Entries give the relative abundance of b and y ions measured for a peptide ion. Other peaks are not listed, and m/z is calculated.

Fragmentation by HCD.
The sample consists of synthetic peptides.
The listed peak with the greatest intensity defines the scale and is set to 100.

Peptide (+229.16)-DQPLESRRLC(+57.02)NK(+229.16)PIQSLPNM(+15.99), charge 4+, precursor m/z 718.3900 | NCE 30
166.0532	30	y1
280.0962	30	y2
345.1971	35	b1
377.1489	100	y3
473.2557	20	b2
528.2878	5	b7(2+)
652.6998	10	b12(3+)
683.3926	10	b4
722.7454	10	b14(3+)
765.4316	25	b15(3+)
794.4423	60	b16(3+)
799.9172	5	b11(2+)
812.4351	40	b5
832.1370	85	b17(3+)
902.5022	25	b19(3+)
908.4922	5	y13(2+)

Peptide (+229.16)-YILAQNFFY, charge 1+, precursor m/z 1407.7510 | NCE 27
393.2336	20	b1
506.3176	42	b2
619.4017	66	b3
690.4388	73	b4
718.3195	2	y5
789.3566	1	y6
818.4974	74	b5
902.4407	3	y7
932.5403	70	b6
1015.5247	3	y8
1079.6086	100	b7
1226.6771	70	b8

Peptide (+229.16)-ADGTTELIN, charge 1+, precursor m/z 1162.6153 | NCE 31
301.2073	8	b1
416.2343	36	b2
473.2557	7	b3
574.3034	15	b4
675.3511	17	b5
804.3937	93	b6
917.4777	100	b7
1030.5618	54	b8

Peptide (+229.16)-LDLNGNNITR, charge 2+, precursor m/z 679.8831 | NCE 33
175.1190	59	y1
276.1666	11	y2
343.2543	37	b1
389.2507	5	y3
458.2812	100	b2
503.2936	5	y4
571.3653	18	b3
617.3365	3	y5
674.3580	13	y6
685.4082	13	b4
742.4297	9	b5
788.4009	13	y7
856.4726	14	b6
901.4850	44	y8
970.5155	23	b7
1016.5120	23	y9
1083.5996	8	b8
1184.6472	10	b9

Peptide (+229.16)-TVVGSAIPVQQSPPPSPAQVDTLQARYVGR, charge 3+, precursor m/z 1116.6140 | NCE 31
175.1190	7	y1
232.1404	3	y2
331.2179	21	b1
430.2863	17	b2
494.2722	3	y4
529.3547	14	b3
532.3040	100	y9(2+)
586.3762	5	b4
589.8174	3	y10(2+)
673.4082	9	b5
744.4453	23	b6
787.4259	7	y14(2+)
857.5294	76	b7
879.4683	4	y16(2+)
927.9947	9	y17(2+)
976.5211	68	y18(2+)
1020.0370	11	y19(2+)
1053.6505	8	b9
1063.6007	17	y9
1084.0664	23	y20(2+)
1148.0957	6	y21(2+)
1181.7091	6	b10
1246.1562	56	y23(2+)
1302.6982	10	y24(2+)
1309.7677	8	b11
1338.2168	6	y25(2+)
1381.7328	7	y26(2+)
1396.7998	25	b12
1410.2435	32	y27(2+)
1459.7778	19	y28(2+)
1509.3120	13	y29(2+)
1587.3615	4	b29(2+)

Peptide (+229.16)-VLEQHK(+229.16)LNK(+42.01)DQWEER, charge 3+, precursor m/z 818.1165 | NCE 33
175.1190	99	y1
304.1616	98	y2
329.2386	61	b1
433.2041	10	y3
442.3227	26	b2
571.3653	50	b3
597.3740	52	b6(2+)
619.2834	14	y4
653.9160	27	b7(2+)
699.4238	30	b4
710.9374	16	b8(2+)
747.3420	100	y5
795.9902	15	b9(2+)
808.9333	24	y10(2+)
836.4828	17	b5
853.5037	88	b10(2+)
862.3690	14	y6
877.4628	12	y11(2+)
917.5330	18	b11(2+)
941.4921	10	y12(2+)
1006.0134	6	y13(2+)
1010.5726	6	b12(2+)
1032.4745	8	y7
1062.5554	21	y14(2+)
1075.0940	7	b13(2+)
1139.6152	27	b14(2+)
1146.5175	14	y8
1259.6014	14	y9

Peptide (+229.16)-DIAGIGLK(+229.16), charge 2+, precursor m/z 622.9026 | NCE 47
345.1971	100	b1
376.2757	25	y1
458.2812	24	b2
489.3598	6	y2
529.3184	21	b3
546.3813	17	y3
586.3398	35	b4
659.4653	3	y4
699.4238	6	b5
716.4868	6	y5
756.4453	8	b6
787.5239	4	y6
869.5294	1	b7
900.6080	2	y7

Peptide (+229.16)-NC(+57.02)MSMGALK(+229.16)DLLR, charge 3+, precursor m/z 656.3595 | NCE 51
175.1190	100	y1
288.2030	14	y2
344.2131	51	b1
401.2871	79	y3
504.2438	74	b2
516.3140	10	y4
635.2842	28	b3
722.3163	39	b4
783.8958	2	b10(2+)
853.3568	12	b5
910.3782	24	b6
981.4153	13	b7
1094.4994	3	b8
1114.7146	3	y8
1245.7550	1	y9
1332.7871	3	y10

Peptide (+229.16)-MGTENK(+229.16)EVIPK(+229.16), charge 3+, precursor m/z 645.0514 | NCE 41
237.1679	1	y2(2+)
361.2107	12	b1
376.2757	20	y1
418.2321	5	b2
473.3285	100	y2
519.2798	6	b3
560.3152	7	b6(2+)
586.4125	12	y3
624.8365	44	b7(2+)
643.4158	3	y7(2+)
648.3224	9	b4
674.3708	21	b8(2+)
685.4810	4	y4
707.9371	2	y8(2+)
730.9128	6	b9(2+)
758.4610	1	y9(2+)
762.3654	7	b5
786.9717	4	y10(2+)
814.5236	4	y5
1248.6659	6	b7
1347.7343	3	b8
1460.8184	1	b9

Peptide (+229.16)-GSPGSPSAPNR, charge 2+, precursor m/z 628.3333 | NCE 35
175.1190	58	y1
287.1917	32	b1
289.1619	2	y2
374.2237	100	b2
386.2146	24	y3
441.7250	3	y9(2+)
457.2518	9	y4
485.2411	4	y10(2+)
528.2979	7	b4
544.2838	3	y5
615.3300	64	b5
641.3365	32	y6
728.3686	5	y7
785.3900	8	y8
799.4147	21	b7
870.4518	59	b8
882.4428	62	y9
969.4749	11	y10
1081.5476	14	b10

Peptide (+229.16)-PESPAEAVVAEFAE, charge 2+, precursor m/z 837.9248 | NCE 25
148.0604	12	y1
219.0975	12	y2
366.1660	44	y3
495.2086	12	y4
543.2976	4	b3
566.2457	16	y5
665.3141	12	y6
840.4301	12	b6
911.4672	56	b7
1010.5356	100	b8
1109.6040	64	b9
1180.6411	28	b10
1309.6837	32	b11

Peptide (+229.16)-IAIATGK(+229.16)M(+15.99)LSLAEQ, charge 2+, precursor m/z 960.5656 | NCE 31
147.0764	14	y1
276.1190	7	y2
343.2543	100	b1
347.1561	7	y3
414.2914	90	b2
460.2402	5	y4
527.3754	77	b3
547.2722	4	y5
557.3734	22	b7(2+)
598.4125	46	b4
630.8911	18	b8(2+)
660.3563	2	y6
687.4332	28	b9(2+)
699.4603	40	b5
730.9492	51	b10(2+)
756.4817	6	b6
787.4912	53	b11(2+)
823.0098	63	b12(2+)
887.5311	90	b13(2+)
1113.7396	6	b7
1164.6495	2	y8
1221.6710	6	y9
1260.7750	2	b8
1322.7188	7	y10
1373.8590	2	b9
1393.7559	10	y11
1460.8911	2	b10
1506.8398	4	y12
1577.8770	6	y13

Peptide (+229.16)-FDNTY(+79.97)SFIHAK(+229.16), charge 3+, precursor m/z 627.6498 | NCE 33
292.6895	100	y3(2+)
349.2315	15	y4(2+)
376.2757	33	y1
377.2386	2	b1
422.7657	3	y5(2+)
447.3128	79	y2
466.2818	4	y6(2+)
492.2656	11	b2
584.3718	60	y3
587.7966	2	y7(2+)
606.3085	4	b3
638.3204	1	y8(2+)
695.3419	4	y9(2+)
697.4558	8	y4
707.3562	8	b4
717.8182	9	b9(2+)
752.8553	1	y10(2+)
753.3368	4	b10(2+)
844.5242	2	y5
931.5563	2	y6
950.3858	3	b5
1037.4178	7	b6
1184.4863	13	b7
1297.5703	12	b8